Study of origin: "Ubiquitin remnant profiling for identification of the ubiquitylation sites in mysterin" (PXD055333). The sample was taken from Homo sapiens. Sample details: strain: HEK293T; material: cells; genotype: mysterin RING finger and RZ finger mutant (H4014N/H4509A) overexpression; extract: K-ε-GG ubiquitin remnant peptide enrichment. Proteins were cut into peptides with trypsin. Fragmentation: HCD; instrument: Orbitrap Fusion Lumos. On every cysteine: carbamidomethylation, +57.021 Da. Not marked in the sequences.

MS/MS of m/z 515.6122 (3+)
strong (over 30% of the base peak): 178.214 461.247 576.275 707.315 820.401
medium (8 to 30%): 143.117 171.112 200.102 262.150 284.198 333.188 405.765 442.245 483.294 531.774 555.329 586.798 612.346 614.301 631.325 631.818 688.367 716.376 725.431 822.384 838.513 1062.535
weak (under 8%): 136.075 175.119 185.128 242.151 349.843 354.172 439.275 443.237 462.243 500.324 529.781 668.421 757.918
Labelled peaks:
ion	m/z
y1	175.119
y2	262.150
y3	333.188
y4	461.247
y5	576.275
y6	707.315
y7	820.401
y8	1062.535
y8++	531.774
y10++	631.325
y12++	716.376
b2	171.112
b3	284.198
b5	483.294
b6	725.431
b7	838.513
y4-H2O	443.237
y9-H2O++	586.798
a2	143.117
internal-LA	185.128
internal-AQ	200.102
internal-GLA	242.151
internal-AQK[GG]	442.245
internal-LAQK[GG]	555.329
Candidate sequences: {"LGLAQK[GG]LMDQASR": 0.99}
Modified residues: a diglycine remnant of ubiquitin on K6
Chemical formula: C64H113N21O21S
Share of listed intensity explained: 75%
Backbone bonds with an ion: 11 of 12
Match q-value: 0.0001
Neutral mass: 1543.815 Da
Order not shown by the fragments: A4-Q5